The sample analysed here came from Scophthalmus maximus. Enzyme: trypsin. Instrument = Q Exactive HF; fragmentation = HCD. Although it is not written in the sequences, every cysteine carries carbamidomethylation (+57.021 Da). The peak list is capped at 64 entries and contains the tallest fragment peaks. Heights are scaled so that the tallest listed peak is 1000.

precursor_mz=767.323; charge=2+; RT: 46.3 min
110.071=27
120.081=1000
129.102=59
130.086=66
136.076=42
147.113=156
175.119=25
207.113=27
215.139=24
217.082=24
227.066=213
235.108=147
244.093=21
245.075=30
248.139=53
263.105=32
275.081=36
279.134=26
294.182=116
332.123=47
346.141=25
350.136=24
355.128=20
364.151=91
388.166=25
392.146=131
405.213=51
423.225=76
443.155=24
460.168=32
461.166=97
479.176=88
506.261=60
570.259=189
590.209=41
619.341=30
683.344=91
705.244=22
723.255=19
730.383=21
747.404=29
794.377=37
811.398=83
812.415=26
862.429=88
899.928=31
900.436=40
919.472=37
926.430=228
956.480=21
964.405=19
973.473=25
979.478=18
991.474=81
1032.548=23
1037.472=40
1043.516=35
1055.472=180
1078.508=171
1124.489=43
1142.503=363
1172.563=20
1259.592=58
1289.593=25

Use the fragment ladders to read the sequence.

With a charge of 2+, the precursor at m/z 767.323 amounts to 1532.631 Da as a neutral molecule.

Reading from the C-terminal end, the y series starts at water plus a proton (19.018):
y1 147.113: +128.095 = K
y2 294.182: +147.069 = F
y3 423.225: +129.043 = E
y4 570.259: +147.034 = M(+15.99)
y5 683.344: +113.085 = L/I
y6 811.398: +128.054 = Q
y7 926.430: +115.032 = D
y8 1055.472: +129.042 = E
y9 1142.503: +87.031 = S
Subtract the last y ion from the whole peptide (MH+): 391.14 = an unread stretch

b ions, from the N-terminus, starting at a proton (1.007):
b2 245.075: +244.068 = a mass that would fit D + E
b3 392.146: +147.071 = F
b4 479.176: +87.030 = S

These singly charged ions give only part of the sequence: [244.068]FSEDQLM[+15.9949]EFK. Read L as L or I.

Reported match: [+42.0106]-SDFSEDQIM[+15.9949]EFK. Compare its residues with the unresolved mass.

244.068: [+42.0106]-SD, 244.070 by calculation
The peptide's calculated mass is 1532.634 Da.

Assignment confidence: 99%
Assigned peaks:
mz,ion
147.11,y1
294.18,y2
423.23,y3
570.26,y4
683.34,y5
811.40,y6
926.43,y7
1055.47,y8
1142.50,y9
245.08,b2
392.15,b3
479.18,b4
129.10,y1-H2O
130.09,y1-NH3
405.21,y3-H2O
506.26,y4-CH4SO
619.34,y5-CH4SO
747.40,y6-CH4SO
794.38,y6-NH3
862.43,y7-CH4SO
991.47,y8-CH4SO
1078.51,y9-CH4SO
1124.49,y9-H2O
227.07,b2-H2O
461.17,b4-H2O
590.21,b5-H2O
705.24,b6-H2O
217.08,a2
364.15,a3
207.11,internal-FS-CO
235.11,internal-FS
244.09,internal-DQ
263.11,internal-DF
332.12,internal-DFS-H2O
350.14,internal-DFS
460.17,internal-SEDQ
120.08,immonium F